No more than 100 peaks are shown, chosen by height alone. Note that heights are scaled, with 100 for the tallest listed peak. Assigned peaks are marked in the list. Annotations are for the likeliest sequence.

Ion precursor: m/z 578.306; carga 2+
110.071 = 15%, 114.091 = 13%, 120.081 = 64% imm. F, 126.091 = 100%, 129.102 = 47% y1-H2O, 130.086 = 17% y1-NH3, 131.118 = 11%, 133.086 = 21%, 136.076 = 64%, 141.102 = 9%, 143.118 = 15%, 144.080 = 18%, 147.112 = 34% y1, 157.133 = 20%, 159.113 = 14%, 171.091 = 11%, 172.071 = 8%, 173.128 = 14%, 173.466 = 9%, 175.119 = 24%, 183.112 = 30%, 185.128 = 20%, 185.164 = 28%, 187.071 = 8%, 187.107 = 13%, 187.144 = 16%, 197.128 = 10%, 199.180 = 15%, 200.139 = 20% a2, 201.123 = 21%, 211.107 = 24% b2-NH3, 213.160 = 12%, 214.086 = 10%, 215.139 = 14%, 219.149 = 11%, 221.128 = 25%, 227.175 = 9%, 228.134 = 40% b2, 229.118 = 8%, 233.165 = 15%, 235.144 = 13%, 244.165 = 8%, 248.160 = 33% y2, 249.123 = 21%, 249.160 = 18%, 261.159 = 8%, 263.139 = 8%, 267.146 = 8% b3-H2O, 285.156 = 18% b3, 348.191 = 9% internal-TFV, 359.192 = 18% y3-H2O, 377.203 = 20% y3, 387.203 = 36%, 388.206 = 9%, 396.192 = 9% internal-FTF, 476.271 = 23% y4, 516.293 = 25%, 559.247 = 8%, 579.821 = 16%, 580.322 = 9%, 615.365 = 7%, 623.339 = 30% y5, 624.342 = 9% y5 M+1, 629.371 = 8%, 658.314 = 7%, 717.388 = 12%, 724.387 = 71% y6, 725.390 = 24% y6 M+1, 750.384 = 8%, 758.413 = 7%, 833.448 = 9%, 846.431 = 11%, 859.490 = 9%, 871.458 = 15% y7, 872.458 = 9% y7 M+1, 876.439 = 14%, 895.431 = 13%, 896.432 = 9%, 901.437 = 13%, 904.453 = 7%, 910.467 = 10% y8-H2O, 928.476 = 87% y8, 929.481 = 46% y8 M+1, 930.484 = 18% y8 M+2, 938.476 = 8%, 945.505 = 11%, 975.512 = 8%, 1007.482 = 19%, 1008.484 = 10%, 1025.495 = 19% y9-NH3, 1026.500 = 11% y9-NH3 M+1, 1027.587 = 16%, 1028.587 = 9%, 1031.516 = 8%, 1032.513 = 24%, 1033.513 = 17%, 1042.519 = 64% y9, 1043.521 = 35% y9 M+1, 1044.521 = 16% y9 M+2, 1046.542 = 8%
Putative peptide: INGFTFVETK - 0.99
Mods: none
Formula: C54H82N12O16
Monoisotopic mass: 1154.5972 Da
Intensity explained: 44%
Bonds covered: 9 of 9
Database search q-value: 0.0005
Precursor neutral mass: 1154.597 Da
Order taken from the database: none

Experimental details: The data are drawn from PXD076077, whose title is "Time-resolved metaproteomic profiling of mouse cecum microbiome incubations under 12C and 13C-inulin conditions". The protease used was trypsin. Precursors were fragmented using HCD; instrument: Orbitrap Fusion.